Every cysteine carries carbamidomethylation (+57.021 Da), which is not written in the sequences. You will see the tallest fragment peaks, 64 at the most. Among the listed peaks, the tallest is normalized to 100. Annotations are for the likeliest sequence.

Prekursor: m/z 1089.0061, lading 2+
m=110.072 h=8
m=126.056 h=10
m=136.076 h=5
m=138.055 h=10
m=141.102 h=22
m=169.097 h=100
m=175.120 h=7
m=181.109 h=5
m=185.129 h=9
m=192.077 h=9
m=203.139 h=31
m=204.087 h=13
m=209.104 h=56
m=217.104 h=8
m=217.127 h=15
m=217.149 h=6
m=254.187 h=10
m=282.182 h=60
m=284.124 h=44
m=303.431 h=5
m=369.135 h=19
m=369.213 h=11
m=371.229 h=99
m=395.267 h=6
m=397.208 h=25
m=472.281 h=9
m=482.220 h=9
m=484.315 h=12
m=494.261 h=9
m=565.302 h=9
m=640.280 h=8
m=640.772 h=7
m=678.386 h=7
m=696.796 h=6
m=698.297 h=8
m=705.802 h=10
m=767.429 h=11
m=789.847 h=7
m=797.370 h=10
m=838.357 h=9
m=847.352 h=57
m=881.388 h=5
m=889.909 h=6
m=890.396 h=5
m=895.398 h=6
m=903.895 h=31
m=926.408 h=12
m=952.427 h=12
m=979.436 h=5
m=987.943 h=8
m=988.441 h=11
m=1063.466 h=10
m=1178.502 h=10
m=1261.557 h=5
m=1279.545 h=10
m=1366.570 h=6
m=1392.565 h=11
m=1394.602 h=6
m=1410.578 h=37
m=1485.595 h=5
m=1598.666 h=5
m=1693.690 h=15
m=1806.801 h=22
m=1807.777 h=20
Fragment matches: y(2) +IA (203.139), y(4) +PA (371.229), y(5) +L (484.315), y(8) +PAD (767.429), b(2) +AH (209.104), b(3) +C (369.135), b(4) +L (482.220), b(6) +SE (698.297), b(7) +V (797.370), b(8) +E (926.408), b(9) +H (1063.466), b(10) +D (1178.502), b(11) +T (1279.545), b(11)++ (640.280), b(12) +M (1410.578), b(12)++ (705.802), b(14)++ +PA (789.847), b(15) +D (1693.690), b(15)++ (847.352), b(16) +L (1806.801), b(16)++ (903.895), b(17)++ +P (952.427), b(18)++ +A (987.943), y(2)-H2O (185.129), b(12)-H2O (1392.565), b(12)-H2O++ (696.796), b(15)-H2O++ (838.357), a(2) (181.109), int. PA-CO (141.102), int. PA (169.097), int. LPA (282.182), int. PAD (284.124), int. LPAI (395.267), int. PADL (397.208), int. PADLP (494.261), int. PADLPA (565.302), immonium H (110.072), b(18)++ M+1 (988.441)
Leading candidate: AHCLSEVEHDTMPADLPAIA (99%)
Mods: only the fixed ones
Monoisotopic mass: 2175.9929 Da
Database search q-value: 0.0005
Taxon: Mus musculus
Precursor neutral mass: 2175.998 Da
Cleavage: one end was not made by the enzyme

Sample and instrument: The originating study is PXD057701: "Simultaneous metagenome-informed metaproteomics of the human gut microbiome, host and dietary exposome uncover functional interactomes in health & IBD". Species in the dataset: Homo sapiens and Mus musculus. The digesting enzyme was trypsin. MS/MS fragmentation: HCD.